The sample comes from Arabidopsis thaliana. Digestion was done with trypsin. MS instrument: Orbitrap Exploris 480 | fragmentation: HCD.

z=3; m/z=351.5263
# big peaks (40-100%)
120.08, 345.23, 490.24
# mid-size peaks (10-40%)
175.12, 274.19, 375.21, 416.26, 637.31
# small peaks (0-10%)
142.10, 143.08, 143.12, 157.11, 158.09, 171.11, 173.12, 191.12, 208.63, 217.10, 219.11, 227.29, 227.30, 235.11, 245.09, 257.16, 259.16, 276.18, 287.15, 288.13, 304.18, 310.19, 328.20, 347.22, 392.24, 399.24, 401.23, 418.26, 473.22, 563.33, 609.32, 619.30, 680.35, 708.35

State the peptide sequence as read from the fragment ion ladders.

The precursor m/z of 351.5263 at charge 3+ translates to a neutral mass of 1051.557 Da.

y series read C-terminus first; origin at water plus a proton (19.018):
y1 175.12: +156.10 = R
y2 274.19: +99.07 = V
y3 345.23: +71.04 = A
y4 416.26: +71.03 = A
y5 563.33: +147.07 = F
Remainder from the last y ion to MH+: 489.23 = a gap, left open

In the b series, reading runs from the N-terminus and begins at a proton (1.007):
b2 304.18: +303.17 = a gap (could be F + R, in either order)
b3 375.21: +71.03 = A
b4 490.24: +115.03 = D
b5 637.31: +147.07 = F
b6 708.35: +71.04 = A
MH+ - H2O - last b ion: 326.20 = a gap, left open

That gives [303.17]ADFAAVR; these steps do not settle the rest.

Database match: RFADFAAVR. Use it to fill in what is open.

303.17 = RF (calculated 303.170)
Peptide mass: 1051.556 Da (calculated).

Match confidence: 0.99
Annotated peaks: 120.08 = Imm-F, 143.08 = int. AA, 143.12 = int. AV-28, 157.11 = y1-18, 158.09 = y1-17, 171.11 = int. AV, 173.12 = y3(2+), 175.12 = y1, 191.12 = int. FA-28, 208.63 = y4(2+), 219.11 = int. FA, 257.16 = y2-17, 274.19 = y2, 276.18 = a2, 287.15 = b2-17, 304.18 = b2, 328.20 = y3-17, 345.23 = y3, 347.22 = a3, 375.21 = b3, 399.24 = y4-17, 416.26 = y4, 473.22 = b4-17, 490.24 = b4, 563.33 = y5, 609.32 = a5, 619.30 = b5-18, 637.31 = b5, 680.35 = a6, 708.35 = b6